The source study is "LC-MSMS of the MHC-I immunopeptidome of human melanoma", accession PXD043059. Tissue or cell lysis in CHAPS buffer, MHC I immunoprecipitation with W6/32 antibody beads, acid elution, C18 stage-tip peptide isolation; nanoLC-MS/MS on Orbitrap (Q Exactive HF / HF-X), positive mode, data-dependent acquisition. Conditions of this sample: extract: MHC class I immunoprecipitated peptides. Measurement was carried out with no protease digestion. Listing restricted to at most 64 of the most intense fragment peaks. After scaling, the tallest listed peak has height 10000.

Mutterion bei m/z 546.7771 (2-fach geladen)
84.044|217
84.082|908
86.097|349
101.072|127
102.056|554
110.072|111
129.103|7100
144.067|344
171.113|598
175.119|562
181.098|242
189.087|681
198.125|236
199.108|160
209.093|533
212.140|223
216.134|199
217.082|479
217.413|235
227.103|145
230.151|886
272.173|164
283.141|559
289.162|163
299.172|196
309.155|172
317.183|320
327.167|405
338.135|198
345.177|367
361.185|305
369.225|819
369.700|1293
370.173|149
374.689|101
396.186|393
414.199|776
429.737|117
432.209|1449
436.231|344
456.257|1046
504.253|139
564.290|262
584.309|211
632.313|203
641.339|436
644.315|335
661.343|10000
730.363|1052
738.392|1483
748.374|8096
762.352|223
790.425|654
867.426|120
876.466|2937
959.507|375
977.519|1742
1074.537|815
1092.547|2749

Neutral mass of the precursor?
1091.540 Da = 2 × (m/z − 1.00728).

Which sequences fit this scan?
  DTKSPQFNR, 0.99

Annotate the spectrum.
84.044 is imm(Q-NH3); 84.082 is imm(K-NH3); 101.072 is imm(Q); 175.119 is y1; 189.087 is a2; 198.125 is KS-H2O internal; 212.140 is TK-H2O internal; 216.134 is KS internal; 217.082 is b2; 230.151 is TK internal; 289.162 is y2; 317.183 is a3; 327.167 is b3-H2O; 345.177 is b3; 374.689 is y6++; 414.199 is b4-H2O; 429.737 is y7-H2O++; 432.209 is b4; 436.231 is y3; 564.290 is y4; 644.315 is y5-NH3; 661.343 is y5; 730.363 is y6-H2O; 748.374 is y6; 876.466 is y7; 959.507 is y8-H2O; 977.519 is y8; 1092.547 is parent
Another precursor seems to contribute: EPEPGQSPPR [z=2] - 227.103 is b2; 272.173 is y2; 369.225 is y3; 456.257 is y4; 641.339 is y6; 738.392 is y7